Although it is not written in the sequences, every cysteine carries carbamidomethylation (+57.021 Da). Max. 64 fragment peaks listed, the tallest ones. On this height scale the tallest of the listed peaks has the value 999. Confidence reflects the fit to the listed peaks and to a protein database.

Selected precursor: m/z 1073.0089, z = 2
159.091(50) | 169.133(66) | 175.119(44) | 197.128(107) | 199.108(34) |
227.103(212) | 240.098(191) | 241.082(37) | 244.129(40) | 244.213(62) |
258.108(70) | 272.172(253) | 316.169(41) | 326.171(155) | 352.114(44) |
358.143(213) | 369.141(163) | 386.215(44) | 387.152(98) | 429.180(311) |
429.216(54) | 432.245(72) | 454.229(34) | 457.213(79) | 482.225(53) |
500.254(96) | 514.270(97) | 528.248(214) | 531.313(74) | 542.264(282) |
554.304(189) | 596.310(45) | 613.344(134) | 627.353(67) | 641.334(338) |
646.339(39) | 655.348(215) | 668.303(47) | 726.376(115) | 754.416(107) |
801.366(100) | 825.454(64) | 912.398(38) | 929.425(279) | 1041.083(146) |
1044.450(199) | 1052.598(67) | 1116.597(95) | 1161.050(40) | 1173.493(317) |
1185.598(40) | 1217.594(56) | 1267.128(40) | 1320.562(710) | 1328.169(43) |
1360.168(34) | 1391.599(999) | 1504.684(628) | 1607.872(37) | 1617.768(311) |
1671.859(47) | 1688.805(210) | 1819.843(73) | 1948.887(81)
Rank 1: VPEMALLAFEDQCSPANPR
Est. probability: 99%
Chemical formula: C92H145N25O30S2 | Theoretical neutral mass: 2144.0031 Da | Error: +0.1 ppm | Intensity explained: 76% | Order not shown by the fragments: V1-P2, P15-A16
Fragment annotation:
y12+: 1391.599
y11+: 1320.562
b13+: 1504.684
b6+: 641.334
y10+: 1173.493
y14+: 1617.768
internal-PEMA: 429.180
internal-PEMAL: 542.264
y8+: 929.425
y2+: 272.172
internal-PEMALL: 655.348
b5+: 528.248
internal-PEM: 358.143
internal-PE: 227.103
y15+: 1688.805
y9+: 1044.450
y5+: 554.304
b3+: 326.171
b7+: 754.416
b2+: 197.128
y7+: 801.366
a5+: 500.254
y17+: 1948.887
b4+: 457.213
y16+: 1819.843
a2+: 169.133
b8+: 825.454
a4+: 429.216
y1+: 175.119
y3+: 386.215
internal-MAL: 316.169
y8-NH3+: 912.398
internal-PE-CO: 199.108
Looks chimeric with: EQEIWVINYQDEPTKNDPILM(+15.99)DVGVEK/3 at m/z 1073.52, with b2+ 258.108, b3+ 387.152, y4+ 432.245, y5+ 531.313, y6+ 646.339, y10+ 1116.597, y15+ 1671.859

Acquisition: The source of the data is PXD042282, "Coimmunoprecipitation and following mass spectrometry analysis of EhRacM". Sample source (organism): Entamoeba histolytica HM-1:IMSS. The sample: strain: HM-1:IMSS; material: trophozoites; genotype: empty vector (pEhEx-HA mock); treatment: DSP crosslinking; medium: BIS medium; extract: anti-HA co-immunoprecipitation eluate. The proteins underwent trypsin digestion. Instrument used: Orbitrap Fusion Lumos.